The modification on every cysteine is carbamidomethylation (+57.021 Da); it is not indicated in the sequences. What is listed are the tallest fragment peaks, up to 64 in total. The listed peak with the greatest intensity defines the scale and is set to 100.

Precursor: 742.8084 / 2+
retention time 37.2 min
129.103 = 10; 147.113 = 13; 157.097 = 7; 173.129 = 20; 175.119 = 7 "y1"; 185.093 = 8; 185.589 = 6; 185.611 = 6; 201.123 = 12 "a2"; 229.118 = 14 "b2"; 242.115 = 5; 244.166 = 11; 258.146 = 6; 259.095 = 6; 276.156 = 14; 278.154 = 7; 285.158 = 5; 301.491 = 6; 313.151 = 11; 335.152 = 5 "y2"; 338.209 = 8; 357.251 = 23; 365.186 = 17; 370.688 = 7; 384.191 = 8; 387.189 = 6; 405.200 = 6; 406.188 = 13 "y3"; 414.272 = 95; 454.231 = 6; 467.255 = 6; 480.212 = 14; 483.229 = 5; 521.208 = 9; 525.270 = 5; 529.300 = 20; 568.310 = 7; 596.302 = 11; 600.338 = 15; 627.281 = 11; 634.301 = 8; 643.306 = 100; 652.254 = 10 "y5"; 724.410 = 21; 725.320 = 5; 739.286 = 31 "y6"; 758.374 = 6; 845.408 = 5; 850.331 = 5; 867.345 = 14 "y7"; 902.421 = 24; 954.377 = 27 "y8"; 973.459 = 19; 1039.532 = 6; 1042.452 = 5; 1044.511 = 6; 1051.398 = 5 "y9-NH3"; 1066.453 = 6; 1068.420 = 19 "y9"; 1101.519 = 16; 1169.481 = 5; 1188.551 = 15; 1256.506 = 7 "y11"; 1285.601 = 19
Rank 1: LDSTNSQSMDACR [99%]
Formula: C55H93N19O25S2
Calculated mass: 1483.6031 Da
Matched intensity: 19%
From protein: Gem nuclear organelle associated protein 5 (GEMIN5, A0A8V0YL91)
Protein's organism: Gallus gallus
Neutral mass: 1483.602 Da

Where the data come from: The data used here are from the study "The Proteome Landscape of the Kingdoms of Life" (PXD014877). Conditions of this sample: organism: Gallus gallus; fraction: high-pH fraction 7. Cleavage enzyme: trypsin. MS instrument: Q Exactive | fragmentation: HCD.